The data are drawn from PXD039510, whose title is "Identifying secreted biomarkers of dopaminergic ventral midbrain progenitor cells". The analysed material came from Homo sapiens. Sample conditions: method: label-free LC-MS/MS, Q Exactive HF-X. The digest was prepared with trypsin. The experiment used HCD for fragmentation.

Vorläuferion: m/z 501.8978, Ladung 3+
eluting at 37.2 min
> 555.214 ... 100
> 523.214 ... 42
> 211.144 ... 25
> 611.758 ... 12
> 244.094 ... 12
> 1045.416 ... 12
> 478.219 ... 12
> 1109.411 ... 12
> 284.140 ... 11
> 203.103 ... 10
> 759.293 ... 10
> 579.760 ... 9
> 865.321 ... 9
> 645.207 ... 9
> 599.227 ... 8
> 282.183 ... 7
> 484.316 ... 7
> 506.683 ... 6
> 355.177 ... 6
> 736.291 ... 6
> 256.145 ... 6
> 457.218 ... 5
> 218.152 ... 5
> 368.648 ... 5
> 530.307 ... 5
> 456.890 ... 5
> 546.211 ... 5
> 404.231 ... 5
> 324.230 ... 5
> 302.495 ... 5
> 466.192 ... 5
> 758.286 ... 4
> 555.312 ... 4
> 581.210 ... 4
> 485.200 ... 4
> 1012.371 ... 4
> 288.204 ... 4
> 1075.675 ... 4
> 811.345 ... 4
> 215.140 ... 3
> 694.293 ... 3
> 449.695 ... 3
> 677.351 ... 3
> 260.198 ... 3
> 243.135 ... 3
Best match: APLIPM[Oxidation]EHC[Cysteinyl]TTR
Conf.: 85%
Modified residues: oxidation on M6 and cysteinylation on C9
Chemical formula: C61H102N18O20S3
Precursor error: +2.4 ppm
Share of listed intensity explained: 68%
Cleavages seen: 7 of 11
Source protein: SPARC (SPARC, P09486)
Species: Homo sapiens
Stretches of unproven order: P2-L3, C9-R12
Explained peaks: internal-TT at 203.103 | internal-PL at 211.144 | b3 at 282.183 | internal-PLI at 324.230 | y5^2 at 368.648 | y11^3 at 478.219 | y7^2 at 506.683 | y8-CH4SO^2 at 523.214 | y8-H2O^2 at 546.211 | y8^2 at 555.214 | y9-CH4SO^2 at 579.760 | y4-H2O at 581.210 | y4 at 599.227 | y9^2 at 611.758 | y5 at 736.291 | y6 at 865.321 | y7 at 1012.371 | y8-CH4SO at 1045.416 | y8 at 1109.411